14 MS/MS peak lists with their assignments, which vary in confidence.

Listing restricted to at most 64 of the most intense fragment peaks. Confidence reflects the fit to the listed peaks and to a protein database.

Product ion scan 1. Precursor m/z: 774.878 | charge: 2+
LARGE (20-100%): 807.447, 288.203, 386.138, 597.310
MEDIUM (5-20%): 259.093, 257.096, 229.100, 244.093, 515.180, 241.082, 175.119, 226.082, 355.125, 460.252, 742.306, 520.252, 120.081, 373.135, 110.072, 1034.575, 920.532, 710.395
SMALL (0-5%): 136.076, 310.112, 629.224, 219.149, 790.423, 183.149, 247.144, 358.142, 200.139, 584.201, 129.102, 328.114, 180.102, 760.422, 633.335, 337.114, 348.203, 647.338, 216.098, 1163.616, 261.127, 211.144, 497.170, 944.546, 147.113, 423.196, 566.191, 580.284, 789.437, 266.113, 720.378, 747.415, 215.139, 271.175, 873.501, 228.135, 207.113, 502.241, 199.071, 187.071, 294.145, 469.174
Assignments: y1 175.119; y2 288.203; y4 460.252; y5 597.310; y6 710.395; y7 807.447; y8 920.532; y9 1034.575; y10 1163.616; b2 257.096; b3 386.138; b4 515.180; b5 629.224; b6 742.306; y2-17 271.175; y5-17 580.284; y7-18 789.437; y7-17 790.423; b4-18 497.170; a2 229.100; a3 358.142; IP-28 internal 183.149; NI-28 internal 200.139; IP internal 211.144; EN-28 internal 216.098; EN-18 internal 226.082; NI internal 228.135; EE-18 internal 241.082; EN internal 244.093; EE internal 259.093; HGD internal 310.112; PIH internal 348.203; EEN-18 internal 355.125; EEN internal 373.135; IHGD internal 423.196; PIHGD internal 520.252; PIHGDL internal 633.335; Imm-H 110.072
Leading candidate: C(pyrocam)LEENIPIHGDLR (more likely than not, 75%) / another sequence or form (less likely, 25%)

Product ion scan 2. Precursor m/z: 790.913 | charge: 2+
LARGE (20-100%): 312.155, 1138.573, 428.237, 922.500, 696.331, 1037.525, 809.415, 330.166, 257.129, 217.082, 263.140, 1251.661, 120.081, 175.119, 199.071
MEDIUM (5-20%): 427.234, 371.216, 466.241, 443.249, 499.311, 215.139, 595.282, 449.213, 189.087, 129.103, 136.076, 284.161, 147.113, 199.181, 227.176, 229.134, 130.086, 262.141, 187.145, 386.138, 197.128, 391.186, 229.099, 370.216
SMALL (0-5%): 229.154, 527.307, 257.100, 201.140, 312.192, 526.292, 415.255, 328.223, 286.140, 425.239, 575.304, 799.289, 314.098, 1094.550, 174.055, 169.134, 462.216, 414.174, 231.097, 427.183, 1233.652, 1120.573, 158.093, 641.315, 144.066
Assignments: y1 175.119; y3 466.241; y4 595.282; y5 696.331; y6 809.415; y7 922.500; y8 1037.525; y9 1138.573; y10 1251.661; b2 217.082; b3 330.166; b4 443.249; y1-17 158.093; y3-17 449.213; y9-18 1120.573; y10-18 1233.652; b2-18 199.071; b3-18 312.155; b4-18 425.239; b5-18 526.292; b6-18 641.315; a2 189.087; a4 415.255; TL-28 internal 187.145; TL-18 internal 197.128; LL-28 internal 199.181; TL internal 215.139; LL internal 227.176; TE internal 231.097; TLL internal 328.223
Leading candidate: DTLLTDLLTEW(kyn)TR (highly likely, 85%) / another sequence or form (less likely, 15%)

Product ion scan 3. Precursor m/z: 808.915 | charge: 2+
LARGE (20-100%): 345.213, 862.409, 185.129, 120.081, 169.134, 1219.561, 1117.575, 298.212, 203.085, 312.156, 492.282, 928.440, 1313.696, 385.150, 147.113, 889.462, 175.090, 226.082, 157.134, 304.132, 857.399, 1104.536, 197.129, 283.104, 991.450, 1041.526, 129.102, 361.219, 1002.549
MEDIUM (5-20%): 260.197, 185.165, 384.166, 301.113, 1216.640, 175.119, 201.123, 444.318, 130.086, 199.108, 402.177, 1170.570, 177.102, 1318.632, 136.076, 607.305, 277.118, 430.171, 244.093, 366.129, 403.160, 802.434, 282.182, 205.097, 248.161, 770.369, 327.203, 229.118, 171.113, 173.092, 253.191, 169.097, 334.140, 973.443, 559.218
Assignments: y1 147.113; y2 260.197; y4 444.318; y7 802.434; y8 889.462; y9 1002.549; y10 1117.575; y11 1216.640; y12 1313.696; b2 203.085; b3 304.132; y1-18 129.102; y1-17 130.086; a2 175.090; ALL internal 298.212; PVD internal 312.156
Leading candidate: MATPVDLSNEDALLK (almost certain, 99%)

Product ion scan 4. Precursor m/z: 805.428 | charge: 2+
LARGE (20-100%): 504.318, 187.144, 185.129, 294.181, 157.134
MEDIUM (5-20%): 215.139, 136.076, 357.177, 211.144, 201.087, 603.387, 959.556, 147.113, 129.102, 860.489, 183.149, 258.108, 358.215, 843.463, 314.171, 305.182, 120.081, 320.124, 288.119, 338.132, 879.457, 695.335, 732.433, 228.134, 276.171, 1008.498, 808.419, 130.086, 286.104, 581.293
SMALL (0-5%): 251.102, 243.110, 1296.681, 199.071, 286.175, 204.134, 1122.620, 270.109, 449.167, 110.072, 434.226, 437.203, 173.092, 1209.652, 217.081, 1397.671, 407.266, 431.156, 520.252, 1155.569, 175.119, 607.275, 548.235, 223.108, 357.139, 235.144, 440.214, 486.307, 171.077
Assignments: y1 147.113; y2 294.181; y3 407.266; y4 504.318; y5 603.387; y6 732.433; y7 860.489; y8 959.556; y9 1122.620; y10 1209.652; y11 1296.681; b2 185.129; b3 314.171; y1-18 129.102; y1-17 130.086; y2-18 276.171; y4-18 486.307; y7-17 843.463; a2 157.134; a3 286.175; AE-28 internal 173.092; PI-28 internal 183.149; ES-18 internal 199.071; AE internal 201.087; PI internal 211.144; ES internal 217.081; SY-28 internal 223.108; VQ internal 228.134; SY internal 251.102; QE internal 258.108; AES-18 internal 270.109; AES internal 288.119; VQE internal 357.177; PIF internal 358.215; SSYV internal 437.203; Imm-F 120.081; Imm-Y 136.076
Leading candidate: IAESSYVQEVPIFK (almost certain, 99%)

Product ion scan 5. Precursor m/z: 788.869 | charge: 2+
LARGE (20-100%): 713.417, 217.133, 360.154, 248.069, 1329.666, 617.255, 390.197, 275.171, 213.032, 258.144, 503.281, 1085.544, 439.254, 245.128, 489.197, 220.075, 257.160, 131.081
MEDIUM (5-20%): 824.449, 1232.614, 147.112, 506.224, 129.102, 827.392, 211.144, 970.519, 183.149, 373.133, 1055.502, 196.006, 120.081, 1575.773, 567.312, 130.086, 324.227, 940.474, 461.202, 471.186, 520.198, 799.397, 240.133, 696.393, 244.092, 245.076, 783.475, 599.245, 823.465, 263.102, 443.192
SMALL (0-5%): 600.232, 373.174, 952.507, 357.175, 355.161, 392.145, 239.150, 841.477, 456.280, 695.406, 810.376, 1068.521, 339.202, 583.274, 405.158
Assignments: y1 147.112; y2 275.171; y3 390.197; y4 503.281; y6 713.417; y7 841.477; y8 970.519; y9 1085.544; y10 1232.614; y11 1329.666; b2 248.069; y1-18 129.102; y1-17 130.086; y2-18 257.160; y2-17 258.144; y3-17 373.174; y6-18 695.406; y6-17 696.393; y7-18 823.465; y7-17 824.449; y8-18 952.507; y9-17 1068.521; a2 220.075; PI-28 internal 183.149; PI internal 211.144; PF-28 internal 217.133; DQ internal 244.092; DE internal 245.076; PF internal 245.128; FD internal 263.102; PII internal 324.227; QPI internal 339.202; EQP internal 355.161; IDQ internal 357.175; PFD internal 360.154; DEQ internal 373.133; FDE internal 392.145; C(cam)PF internal 405.158; PIID internal 439.254; PFDE internal 489.197; PIIDQ internal 567.312; PFDEQ internal 617.255; Imm-F 120.081
Leading candidate: SC(cam)PFDEQPIIDQK (almost certain, 99%)

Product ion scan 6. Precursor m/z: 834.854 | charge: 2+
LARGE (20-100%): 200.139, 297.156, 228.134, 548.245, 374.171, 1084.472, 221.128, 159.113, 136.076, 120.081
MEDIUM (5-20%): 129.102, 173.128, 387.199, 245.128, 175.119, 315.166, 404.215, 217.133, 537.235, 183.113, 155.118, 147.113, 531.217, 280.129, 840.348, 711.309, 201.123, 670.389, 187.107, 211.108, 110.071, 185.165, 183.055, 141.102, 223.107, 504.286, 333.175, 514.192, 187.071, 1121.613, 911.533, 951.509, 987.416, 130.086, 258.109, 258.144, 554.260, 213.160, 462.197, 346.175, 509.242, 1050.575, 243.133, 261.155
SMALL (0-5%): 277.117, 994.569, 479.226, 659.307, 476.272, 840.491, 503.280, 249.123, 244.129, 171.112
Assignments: y1 147.113; y4 476.272; b2 249.123; y1-18 129.102; y1-17 130.086; y2-18 258.144; a2 221.128; Imm-F 120.081; Imm-Y 136.076
Leading candidate: TFNSDSFDYDSLEK picked at isotope +1 (less likely, 30%) / TFN(deam)SDSFDYDSLEK (less likely, 15%) / another sequence or form (about even, 55%)

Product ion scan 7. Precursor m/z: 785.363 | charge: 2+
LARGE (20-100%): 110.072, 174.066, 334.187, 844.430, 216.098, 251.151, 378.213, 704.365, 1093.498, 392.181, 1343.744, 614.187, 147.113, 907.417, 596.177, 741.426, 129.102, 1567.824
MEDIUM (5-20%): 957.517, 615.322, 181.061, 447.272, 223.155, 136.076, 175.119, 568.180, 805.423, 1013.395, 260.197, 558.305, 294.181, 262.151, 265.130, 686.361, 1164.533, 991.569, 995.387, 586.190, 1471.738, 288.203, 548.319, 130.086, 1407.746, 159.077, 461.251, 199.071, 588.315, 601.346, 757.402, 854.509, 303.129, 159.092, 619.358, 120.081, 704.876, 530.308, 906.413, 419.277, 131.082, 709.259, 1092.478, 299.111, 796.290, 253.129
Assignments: y1 175.119; y2 262.151; y6 704.365; y8 906.413; b2 159.077; b3 216.098; b4 303.129; a2 131.082; Imm-W 159.092; y8 isotope 907.417
Leading candidate: SAGSTAWSDAELESR picked at isotope +3 (highly likely, 85%) / another sequence or form (less likely, 15%)

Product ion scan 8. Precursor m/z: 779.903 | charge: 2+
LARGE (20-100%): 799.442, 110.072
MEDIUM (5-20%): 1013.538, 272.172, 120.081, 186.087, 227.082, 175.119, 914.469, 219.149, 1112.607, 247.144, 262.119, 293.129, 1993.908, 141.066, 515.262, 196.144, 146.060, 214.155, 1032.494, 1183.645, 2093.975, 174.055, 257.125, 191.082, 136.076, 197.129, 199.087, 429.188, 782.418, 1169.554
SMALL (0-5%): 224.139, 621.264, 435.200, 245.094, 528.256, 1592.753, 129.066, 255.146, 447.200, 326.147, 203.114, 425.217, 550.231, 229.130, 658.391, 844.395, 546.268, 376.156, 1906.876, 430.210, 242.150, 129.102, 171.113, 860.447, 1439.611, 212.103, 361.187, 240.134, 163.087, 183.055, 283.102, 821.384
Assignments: y1 175.119; y7 799.442; y8 914.469; y9 1013.538; y10 1112.607; y11 1183.645; b3 186.087; b5 447.200; b6 546.268; y7-17 782.418; b5-18 429.188; b6-18 528.256; W(kyn)AV internal 361.187
Leading candidate: GGAW(kyn)AVVDPSVNNLR (highly likely, 90%)

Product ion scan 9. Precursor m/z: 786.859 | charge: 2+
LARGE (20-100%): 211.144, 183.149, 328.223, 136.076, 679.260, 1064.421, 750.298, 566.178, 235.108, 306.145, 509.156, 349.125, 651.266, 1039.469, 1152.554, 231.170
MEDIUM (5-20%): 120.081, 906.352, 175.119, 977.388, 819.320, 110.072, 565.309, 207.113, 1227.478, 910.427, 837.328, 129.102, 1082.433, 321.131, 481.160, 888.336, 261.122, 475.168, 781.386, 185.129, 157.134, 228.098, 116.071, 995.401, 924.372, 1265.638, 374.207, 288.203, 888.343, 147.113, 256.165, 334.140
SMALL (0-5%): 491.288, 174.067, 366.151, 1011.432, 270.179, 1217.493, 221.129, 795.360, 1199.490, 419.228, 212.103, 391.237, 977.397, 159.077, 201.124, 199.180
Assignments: y2 231.170; y3 328.223; y4 491.288; b3 349.125; b4 509.156; b5 566.178; b6 679.260; b7 750.298; b8 837.328; b10 995.401; b11 1082.433; b8-18 819.320; b9-18 906.352; b10-18 977.388; b11-18 1064.421; b12-18 1227.478; a3 321.131; a4 481.160; a6 651.266; IA-28 internal 157.134; AS internal 159.077; PL-28 internal 183.149; IA internal 185.129; PL internal 211.144; YP internal 261.122; YPL internal 374.207; Imm-H 110.072; Imm-Y 136.076
Leading candidate: N(-nh3)NHC(cam)GIASSASYPLV (less likely, 35%) / NN(-nh3)HC(cam)GIASSASYPLV (less likely, 35%) / another sequence or form (less likely, 30%)

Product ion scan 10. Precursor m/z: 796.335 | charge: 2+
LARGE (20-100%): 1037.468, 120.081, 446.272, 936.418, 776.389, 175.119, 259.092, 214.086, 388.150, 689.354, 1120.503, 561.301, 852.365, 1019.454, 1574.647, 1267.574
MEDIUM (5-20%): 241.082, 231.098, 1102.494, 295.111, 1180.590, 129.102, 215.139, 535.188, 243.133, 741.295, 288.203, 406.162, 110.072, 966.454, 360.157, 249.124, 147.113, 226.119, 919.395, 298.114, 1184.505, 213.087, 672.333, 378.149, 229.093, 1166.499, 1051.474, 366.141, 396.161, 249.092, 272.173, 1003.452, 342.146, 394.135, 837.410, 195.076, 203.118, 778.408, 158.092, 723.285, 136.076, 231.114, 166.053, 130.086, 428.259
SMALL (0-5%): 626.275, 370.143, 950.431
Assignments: y1 175.119; y2 288.203; y4 446.272; y5 561.301; y6 689.354; y7 776.389; y8 936.418; y9 1037.468; y10 1184.505; b2 259.092; b3 406.162; y1-17 158.092; y4-18 428.259; y6-17 672.333; y8-17 919.395; y9-18 1019.454; y10-64 1120.503; y10-18 1166.499; y11-64 1267.574; b2-18 241.082; b3-18 388.150; b4-18 535.188; a2 231.098; TL internal 215.139; M(ox)T internal 249.092; FM(ox) internal 295.111; FM(ox)T-18 internal 378.149; FM(ox)T internal 396.161; Imm-F 120.081
Leading candidate: EEFM(ox)TC(cam)SQDGTLR picked at isotope +2 (almost certain, 99%)

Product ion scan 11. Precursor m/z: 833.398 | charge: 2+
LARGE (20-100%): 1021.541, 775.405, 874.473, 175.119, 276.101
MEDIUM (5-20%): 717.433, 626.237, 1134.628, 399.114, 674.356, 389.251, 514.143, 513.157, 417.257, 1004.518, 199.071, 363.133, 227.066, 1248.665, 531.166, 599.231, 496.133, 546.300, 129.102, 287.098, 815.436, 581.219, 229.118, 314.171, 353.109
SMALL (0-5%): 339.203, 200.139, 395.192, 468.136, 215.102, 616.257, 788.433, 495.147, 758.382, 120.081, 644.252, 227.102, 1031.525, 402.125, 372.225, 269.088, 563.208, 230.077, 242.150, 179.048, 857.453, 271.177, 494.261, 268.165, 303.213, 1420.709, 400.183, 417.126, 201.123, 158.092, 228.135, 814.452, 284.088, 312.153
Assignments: y1 175.119; y2 303.213; y3 417.257; y4 546.300; y5 674.356; y6 775.405; y7 874.473; y8 1021.541; y9 1134.628; y10 1248.665; y12 1420.709; b4 417.126; b5 531.166; b6 644.252; y1-17 158.092; y6-17 758.382; y7-17 857.453; y8-17 1004.518; b2-18 227.066; b3-18 284.088; b4-18 399.114; b5-18 513.157; b5-17 514.143; b6-18 626.237; a6 616.257; NI-28 internal 200.139; VT internal 201.123; NI internal 228.135; DN internal 230.077; GDN internal 287.098; GDNI internal 400.183; DGDN internal 402.125; Imm-F 120.081
Leading candidate: EDGDNIFVTQENKR picked at isotope +1 (almost certain, 99%)

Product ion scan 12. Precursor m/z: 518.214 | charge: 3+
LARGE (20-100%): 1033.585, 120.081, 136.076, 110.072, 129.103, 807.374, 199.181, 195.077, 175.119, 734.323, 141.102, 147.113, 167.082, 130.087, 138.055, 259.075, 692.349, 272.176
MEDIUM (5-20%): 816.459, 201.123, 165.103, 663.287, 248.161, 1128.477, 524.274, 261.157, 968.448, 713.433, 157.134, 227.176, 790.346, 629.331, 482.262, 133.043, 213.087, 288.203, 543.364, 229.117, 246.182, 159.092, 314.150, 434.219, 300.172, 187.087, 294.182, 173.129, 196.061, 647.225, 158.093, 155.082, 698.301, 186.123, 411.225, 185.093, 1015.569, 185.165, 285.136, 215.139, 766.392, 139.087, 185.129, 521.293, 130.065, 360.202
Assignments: y1 147.113; y2 248.161; y3 411.225; y4 482.262; y5 629.331; y6 766.392; y8 968.448; y9 1128.477; y1-18 129.103; y1-17 130.087; b2-64 213.087; b2-18 259.075; Imm-H 110.072; Imm-F 120.081; Imm-C(cam) 133.043; Imm-Y 136.076
Leading candidate: EM(ox)FC(cam)SDHFAYTK picked at isotope +1 (almost certain, 99%)

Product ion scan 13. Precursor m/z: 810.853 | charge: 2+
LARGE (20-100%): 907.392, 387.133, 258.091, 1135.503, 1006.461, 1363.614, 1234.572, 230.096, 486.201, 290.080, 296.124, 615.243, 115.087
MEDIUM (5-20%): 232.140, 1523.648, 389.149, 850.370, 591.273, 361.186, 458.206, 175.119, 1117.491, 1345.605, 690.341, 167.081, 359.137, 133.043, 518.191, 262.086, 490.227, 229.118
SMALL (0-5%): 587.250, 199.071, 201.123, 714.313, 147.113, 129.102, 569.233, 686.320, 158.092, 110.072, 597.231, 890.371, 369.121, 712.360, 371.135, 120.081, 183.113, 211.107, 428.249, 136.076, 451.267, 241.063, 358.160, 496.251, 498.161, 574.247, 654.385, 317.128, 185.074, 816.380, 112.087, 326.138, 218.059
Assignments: y1 175.119; y2 232.140; y3 361.186; y4 490.227; y5 591.273; y6 690.341; y7 850.370; y8 907.392; y9 1006.461; y10 1135.503; y11 1234.572; y12 1363.614; y13 1523.648; b2 258.091; b3 387.133; b4 486.201; b5 615.243; b6 714.313; y1-17 158.092; y5-17 574.247; y8-17 890.371; y10-18 1117.491; y12-18 1345.605; b3-18 369.121; b5-18 597.231; a2 230.096; a3 359.137; a4 458.206; a5 587.250; a6 686.320; VT-18 internal 183.113; VT internal 201.123; EV-18 internal 211.107; GC(cam) internal 218.059; EV internal 229.118; C(cam)E-28 internal 262.086; C(cam)E internal 290.080; VGC(cam) internal 317.128; EVE internal 358.160; C(cam)EV-18 internal 371.135; C(cam)EV internal 389.149; C(cam)EVE internal 518.191; Imm-R-17 112.087; Imm-C(cam) 133.043
Leading candidate: PC(cam)EVEVGC(cam)VTEEGR (almost certain, 99%)

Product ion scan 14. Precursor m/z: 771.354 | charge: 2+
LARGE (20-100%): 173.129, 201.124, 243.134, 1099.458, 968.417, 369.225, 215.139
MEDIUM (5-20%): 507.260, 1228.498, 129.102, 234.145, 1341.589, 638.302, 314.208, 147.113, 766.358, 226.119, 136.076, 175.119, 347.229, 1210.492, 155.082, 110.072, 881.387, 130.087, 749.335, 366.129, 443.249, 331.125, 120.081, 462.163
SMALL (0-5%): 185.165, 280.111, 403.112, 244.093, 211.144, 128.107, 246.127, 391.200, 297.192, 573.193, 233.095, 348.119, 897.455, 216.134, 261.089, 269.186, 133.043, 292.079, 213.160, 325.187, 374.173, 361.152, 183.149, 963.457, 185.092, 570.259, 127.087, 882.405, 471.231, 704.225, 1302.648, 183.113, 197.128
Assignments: y1 147.113; y2 234.145; y3 347.229; y4 507.260; y5 638.302; y6 766.358; y7 881.387; y8 968.417; y9 1099.458; y10 1228.498; y11 1341.589; b2 201.124; b3 314.208; b4 443.249; y1-18 129.102; y1-17 130.087; y2-18 216.134; y6-17 749.335; y10-18 1210.492; b2-18 183.113; a2 173.129; VI-28 internal 185.165; VI internal 213.160; IE-28 internal 215.139; EM-28 internal 233.095; IE internal 243.134; DQ internal 244.093; EM internal 261.089; MC(cam) internal 292.079; SDQ internal 331.125; C(cam)LS internal 361.152; IEM internal 374.173; MSDQ internal 462.163; Imm-C(cam) 133.043
Leading candidate: TVIEMSDQMC(cam)LSK (almost certain, 99%)

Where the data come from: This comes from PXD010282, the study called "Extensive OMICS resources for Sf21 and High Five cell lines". The study covers Spodoptera frugiperda and Trichoplusia ni. The digesting enzyme was trypsin. Fragments with a clear isotope pattern were recalculated as singly charged ions.